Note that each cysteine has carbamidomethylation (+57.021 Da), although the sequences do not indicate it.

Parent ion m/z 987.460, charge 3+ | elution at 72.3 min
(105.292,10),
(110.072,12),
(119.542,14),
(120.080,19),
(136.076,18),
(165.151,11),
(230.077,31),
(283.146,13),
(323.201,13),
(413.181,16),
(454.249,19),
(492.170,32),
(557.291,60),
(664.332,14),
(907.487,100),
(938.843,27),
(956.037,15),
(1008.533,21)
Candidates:
1) DNFDIGEVCPWEVYDLTPGPVPSEPK (prob. 60%)
2) anything else (prob. 40%)
Measured neutral mass: 2959.358 Da
Annotated peaks:
(105.292,10) <unassigned>,
(110.072,12) <unassigned>,
(119.542,14) <unassigned>,
(120.080,19) <Imm-F>,
(136.076,18) <Imm-Y>,
(165.151,11) <unassigned>,
(230.077,31) <b2>,
(283.146,13) <unassigned>,
(323.201,13) <unassigned>,
(413.181,16) <int. PWE>,
(454.249,19) <y9++>,
(492.170,32) <b4>,
(557.291,60) <y5>,
(664.332,14) <unassigned>,
(907.487,100) <y9>,
(938.843,27) <unassigned>,
(956.037,15) <unassigned>,
(1008.533,21) <y10>

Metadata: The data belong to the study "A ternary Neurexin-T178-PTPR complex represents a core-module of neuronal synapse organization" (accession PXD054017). Species listed for the study: Mus musculus and Rattus norvegicus. Proteins were cut into peptides with trypsin.